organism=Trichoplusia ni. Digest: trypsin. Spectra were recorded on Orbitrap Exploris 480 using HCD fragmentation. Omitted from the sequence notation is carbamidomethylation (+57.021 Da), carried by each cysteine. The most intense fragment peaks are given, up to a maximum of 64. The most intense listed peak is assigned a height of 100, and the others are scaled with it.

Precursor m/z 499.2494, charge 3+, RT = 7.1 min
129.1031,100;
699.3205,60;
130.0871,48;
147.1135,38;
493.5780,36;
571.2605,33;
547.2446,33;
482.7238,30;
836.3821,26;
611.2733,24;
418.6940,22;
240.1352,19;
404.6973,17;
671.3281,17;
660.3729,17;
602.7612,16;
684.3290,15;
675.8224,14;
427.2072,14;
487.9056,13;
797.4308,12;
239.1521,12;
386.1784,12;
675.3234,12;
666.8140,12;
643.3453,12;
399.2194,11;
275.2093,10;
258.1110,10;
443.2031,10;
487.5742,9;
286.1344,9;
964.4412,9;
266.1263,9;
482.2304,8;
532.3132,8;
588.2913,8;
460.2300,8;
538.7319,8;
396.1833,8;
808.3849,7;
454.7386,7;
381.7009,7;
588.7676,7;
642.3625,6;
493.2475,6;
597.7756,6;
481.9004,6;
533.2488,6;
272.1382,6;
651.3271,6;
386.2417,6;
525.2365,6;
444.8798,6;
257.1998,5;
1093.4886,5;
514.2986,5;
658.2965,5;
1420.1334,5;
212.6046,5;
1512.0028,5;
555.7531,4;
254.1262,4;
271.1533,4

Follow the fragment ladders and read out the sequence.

A neutral mass of 1494.726 Da follows from the precursor at m/z 499.2494 with charge 3+.

y series from the C-terminal end, starting value H2O + H+ (19.018):
y1 147.1135: +128.0957 = K
y2 275.2093: +128.0958 = K
y4 532.3132: +257.1039 = possibly A + W, or E + Q (order not shown)
y5 660.3729: +128.0597 = Q
y6 797.4308: +137.0579 = H
Gap from the last y ion to MH+: 698.30 = unidentified residues

Stepping through the b ions from the N-terminus, beginning from a proton (1.007):
b2 271.1533: +270.1460 = possibly N + R (order not shown)
b3 386.1784: +115.0251 = D
b4 443.2031: +57.0247 = G
b5 571.2605: +128.0574 = Q
b6 699.3205: +128.0600 = Q
b7 836.3821: +137.0616 = H
b8 964.4412: +128.0591 = Q
b9 1093.4886: +129.0474 = E
The gap from the last b ion to the whole peptide (MH+, less water) is 384.23, which corresponds to unidentified residues

b 1093.4886 plus y 275.2093 differs from the neutral mass plus two protons by 128.04 = Q

Sequence with mass gaps: <270.1460>DGQQHQEQKK.

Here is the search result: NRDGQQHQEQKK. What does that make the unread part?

270.1460: NR, 270.144 by calculation
Peptide mass: 1494.729 Da (calculated).

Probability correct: 99%
Peak assignments: {"129.1031": "y1-H2O", "130.0871": "y1-NH3", "147.1135": "y1", "254.1262": "b2-NH3", "257.1998": "y2-H2O", "258.1110": "int QE", "266.1263": "int QH", "271.1533": "b2", "272.1382": "int RD", "275.2093": "y2", "286.1344": "b5^2", "386.1784": "b3", "386.2417": "y3-NH3", "399.2194": "y6^2", "418.6940": "b7^2", "443.2031": "b4", "454.7386": "y7-NH3^2", "482.7238": "b8^2", "493.2475": "p-H2O^3", "493.5780": "p-NH3^3", "514.2986": "y4-H2O", "532.3132": "y4", "538.7319": "b9-NH3^2", "547.2446": "b9^2", "571.2605": "b5", "602.7612": "b10-NH3^2", "611.2733": "b10^2", "642.3625": "y5-H2O", "643.3453": "y5-NH3", "660.3729": "y5", "666.8140": "b11-NH3^2", "671.3281": "a6", "675.3234": "b11^2", "675.8224": "b11^2 isotope", "699.3205": "b6", "797.4308": "y6", "808.3849": "a7", "836.3821": "b7", "964.4412": "b8", "1093.4886": "b9"}